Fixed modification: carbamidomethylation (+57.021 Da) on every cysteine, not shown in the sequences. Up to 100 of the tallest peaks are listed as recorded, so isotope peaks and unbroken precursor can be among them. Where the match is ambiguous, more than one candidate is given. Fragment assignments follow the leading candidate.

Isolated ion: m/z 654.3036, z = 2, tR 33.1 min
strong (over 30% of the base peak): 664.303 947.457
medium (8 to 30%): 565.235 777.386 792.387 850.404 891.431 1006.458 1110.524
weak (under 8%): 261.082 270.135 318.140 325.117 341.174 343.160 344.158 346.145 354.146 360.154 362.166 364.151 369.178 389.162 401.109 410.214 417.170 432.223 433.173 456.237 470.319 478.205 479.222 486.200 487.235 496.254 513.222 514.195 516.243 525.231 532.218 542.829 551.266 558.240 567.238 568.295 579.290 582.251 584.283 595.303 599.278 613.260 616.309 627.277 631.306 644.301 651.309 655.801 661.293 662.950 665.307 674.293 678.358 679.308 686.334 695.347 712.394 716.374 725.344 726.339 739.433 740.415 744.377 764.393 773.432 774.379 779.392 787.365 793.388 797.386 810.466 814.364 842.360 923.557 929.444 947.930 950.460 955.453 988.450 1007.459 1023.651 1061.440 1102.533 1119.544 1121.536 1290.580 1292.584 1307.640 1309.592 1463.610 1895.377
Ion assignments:
mz,ion
478.205,y4
565.235,y5 +S
664.303,y6 +V
777.386,y7 +I
891.431,y8 +N
1006.458,y9 +D
1119.544,y10 +L
644.301,b6
988.450,y9-18
551.266,y10-18^2+
514.195,b5-17
627.277,b6-17
616.309,a6
343.160,LDN internal
360.154,MLD internal
665.307,y6 isotope
1007.459,y9 isotope
Hits:
1. GMLDNIVSDGMR: 99%
Monoisotopic mass: 1306.6010 Da
Matched intensity: 37%
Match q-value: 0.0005
Source protein: Rab-GAP TBC domain-containing protein (PDIGIT_LOCUS14300, A0A9W4USN5)
Residues: 1009-1020
Taxon: Periconia digitata

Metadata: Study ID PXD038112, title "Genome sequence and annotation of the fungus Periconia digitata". organism=Periconia digitata. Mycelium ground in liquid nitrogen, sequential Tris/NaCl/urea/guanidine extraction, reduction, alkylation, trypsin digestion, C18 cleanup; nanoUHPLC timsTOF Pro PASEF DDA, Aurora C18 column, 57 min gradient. Recorded for this sample: strain: Y3 (CNCM I-4278); material: mycelium. Protease: trypsin. Instrument of acquisition: timsTOF Pro.